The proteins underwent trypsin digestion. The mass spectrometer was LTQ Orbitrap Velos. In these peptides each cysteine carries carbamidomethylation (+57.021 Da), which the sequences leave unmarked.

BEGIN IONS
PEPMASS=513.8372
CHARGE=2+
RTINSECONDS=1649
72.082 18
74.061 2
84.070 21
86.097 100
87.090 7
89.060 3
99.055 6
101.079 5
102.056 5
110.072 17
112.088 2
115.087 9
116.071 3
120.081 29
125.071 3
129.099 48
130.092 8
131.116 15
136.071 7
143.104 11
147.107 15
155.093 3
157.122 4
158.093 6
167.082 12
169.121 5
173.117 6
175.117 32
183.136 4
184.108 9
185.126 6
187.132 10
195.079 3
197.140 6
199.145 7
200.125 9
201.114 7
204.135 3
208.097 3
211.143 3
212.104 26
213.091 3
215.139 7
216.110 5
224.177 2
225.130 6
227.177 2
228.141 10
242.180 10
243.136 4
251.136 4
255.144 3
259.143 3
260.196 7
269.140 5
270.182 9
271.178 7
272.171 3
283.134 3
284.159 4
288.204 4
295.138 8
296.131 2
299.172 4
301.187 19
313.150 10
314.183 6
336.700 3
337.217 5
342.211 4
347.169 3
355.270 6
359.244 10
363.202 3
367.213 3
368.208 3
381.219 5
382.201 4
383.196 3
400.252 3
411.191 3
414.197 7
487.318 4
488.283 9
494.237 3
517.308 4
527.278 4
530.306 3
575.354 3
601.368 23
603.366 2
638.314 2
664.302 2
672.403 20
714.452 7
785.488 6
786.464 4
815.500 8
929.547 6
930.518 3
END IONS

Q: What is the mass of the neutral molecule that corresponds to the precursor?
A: The value is 1025.660 Da, the product of (m/z − 1.00728) and 2.

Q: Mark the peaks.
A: 72.082 imm(V), 74.061 imm(T), 86.097 imm(L/I), 112.088 imm(R-NH3), 158.093 y1-NH3, 175.117 y1, 224.177 b2-H2O, 259.143 y2-NH3, 270.182 b5(2+), 284.159 int. PSV, 336.700 y6(2+), 355.270 b3, 575.354 y5, 672.403 y6, 785.488 y7

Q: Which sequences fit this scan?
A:
1. LKLPSVLTR: 95%